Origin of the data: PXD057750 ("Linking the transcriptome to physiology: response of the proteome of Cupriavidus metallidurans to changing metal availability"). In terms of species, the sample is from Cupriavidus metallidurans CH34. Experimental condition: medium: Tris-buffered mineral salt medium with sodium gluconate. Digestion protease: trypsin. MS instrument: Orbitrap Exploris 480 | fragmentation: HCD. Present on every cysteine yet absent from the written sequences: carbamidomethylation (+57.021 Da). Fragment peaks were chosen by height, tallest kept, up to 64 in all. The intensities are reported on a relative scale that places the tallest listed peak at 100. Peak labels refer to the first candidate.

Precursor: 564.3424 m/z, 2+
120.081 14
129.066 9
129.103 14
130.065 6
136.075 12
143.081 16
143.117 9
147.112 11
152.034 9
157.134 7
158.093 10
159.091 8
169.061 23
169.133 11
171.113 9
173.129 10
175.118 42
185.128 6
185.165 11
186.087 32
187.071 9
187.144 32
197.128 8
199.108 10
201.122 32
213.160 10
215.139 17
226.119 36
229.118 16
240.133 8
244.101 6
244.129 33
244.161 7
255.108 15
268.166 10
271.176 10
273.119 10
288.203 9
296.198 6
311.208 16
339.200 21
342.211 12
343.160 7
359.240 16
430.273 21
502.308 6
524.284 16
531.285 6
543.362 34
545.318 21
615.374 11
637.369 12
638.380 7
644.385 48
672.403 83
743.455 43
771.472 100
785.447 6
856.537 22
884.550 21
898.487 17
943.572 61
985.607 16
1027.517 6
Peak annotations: y1+ = 175.118; y2+ = 288.203; y3+ = 359.240; y4+ = 430.273; y5+ = 543.362; y6+ = 672.403; y7+ = 771.472; y8+ = 884.550; y9+ = 985.607; b2+ = 143.081; b3+ = 244.129; y1-NH3+ = 158.093; y2-NH3+ = 271.176; y3-NH3+ = 342.211; b3-H2O+ = 226.119; b4-H2O+ = 339.200; internal-LA-CO = 157.134; internal-LA = 185.128; internal-LV-CO = 185.165; internal-TL-CO = 187.144; internal-TL-H2O = 197.128; internal-VE-CO = 201.122; internal-LV = 213.160; internal-TL = 215.139; internal-VE = 229.118
Call: AATLVELAALR
Conf.: secure, 99%
Chemical formula: C50H90N14O15
Calculated monoisotopic mass: 1126.6710 Da
Precursor error: -0.7 ppm
Cleavages seen: 9 of 10
Species: Cupriavidus metallidurans
Stretches of unproven order: none
Apparently also in the isolation window: GQSLVVWAIR/2 at m/z 564.83, with b2+ = 186.087; b3+ = 273.119; y4+ = 545.318; y5+ = 644.385; y6+ = 743.455; y7+ = 856.537; y8+ = 943.572